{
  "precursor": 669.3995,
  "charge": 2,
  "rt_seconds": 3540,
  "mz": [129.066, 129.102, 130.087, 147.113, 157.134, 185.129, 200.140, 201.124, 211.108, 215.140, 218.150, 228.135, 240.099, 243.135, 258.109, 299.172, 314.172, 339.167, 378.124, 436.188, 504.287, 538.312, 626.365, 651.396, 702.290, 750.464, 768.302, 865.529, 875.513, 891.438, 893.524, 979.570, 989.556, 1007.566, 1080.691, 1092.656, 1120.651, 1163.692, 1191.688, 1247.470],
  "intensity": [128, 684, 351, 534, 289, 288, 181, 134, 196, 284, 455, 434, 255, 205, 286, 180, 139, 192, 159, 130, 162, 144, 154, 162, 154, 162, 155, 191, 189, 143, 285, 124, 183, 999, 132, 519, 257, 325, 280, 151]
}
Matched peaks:
147.113,y_1 +K
218.150,y_2 +A
1080.691,y_10
258.109,b_2 +EQ
626.365,b_5 +VIR
893.524,b_8 +PAV
1007.566,b_9 +N
504.287,b_9 2+
1120.651,b_10 +L
1191.688,b_11 +A
129.102,y_1-H2O
130.087,y_1-NH3
200.140,y_2-H2O
201.124,y_2-NH3
240.099,b_2-H2O
339.167,b_3-H2O
875.513,b_8-H2O
989.556,b_9-H2O
865.529,a_8
979.570,a_9
1092.656,a_10
1163.692,a_11
157.134,int. LA-CO
185.129,int. LA
228.135,int. QV
299.172,int. NLA
Putative peptide: EQVIRPAVNLAK
Posterior probability: 0.99
Mods: none | Precursor mass error: +1.3 ppm | Intensity explained: 78% | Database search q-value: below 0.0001 | From protein: Glutathione hydrolase proenzyme (ggt, D5REI2) | Organism: Fusobacterium nucleatum | Observed mass: 1336.784 Da | Order not fixed by the main ion series: E1-Q2, V3-R5, P6-V8

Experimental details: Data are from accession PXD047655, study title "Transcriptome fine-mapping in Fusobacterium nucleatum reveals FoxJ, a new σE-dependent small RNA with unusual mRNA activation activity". The origin of the sample is Fusobacterium nucleatum subsp. nucleatum ATCC 23726. Digest: trypsin. Instrument: Orbitrap Fusion; fragmentation: HCD.